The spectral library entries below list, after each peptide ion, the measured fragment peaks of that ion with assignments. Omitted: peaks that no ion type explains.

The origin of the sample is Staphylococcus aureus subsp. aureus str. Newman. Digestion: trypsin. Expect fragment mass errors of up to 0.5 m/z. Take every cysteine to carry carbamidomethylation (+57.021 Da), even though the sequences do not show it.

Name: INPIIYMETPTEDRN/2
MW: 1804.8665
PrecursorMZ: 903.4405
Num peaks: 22
289.4 35 y2
410.4 26 a4
421.4 34 b4-NH3
438.3 92 b4
534.4 109 b5-NH3
551.5 164 b5
714.5 148 b6
731.4 651 y6
781.1 174 y13-H2O^2
790.0 999 y13^2
832.4 283 y7
845.6 276 b7
894.3 142 parent-H2O^2
961.6 351 y8
974.7 170 b8
1057.8 170 b9-H2O
1075.7 190 b9
1092.5 340 y9
1237.6 57 y10-H2O
1255.7 684 y10
1368.8 298 y11
1578.8 45 y13
Probability: 99%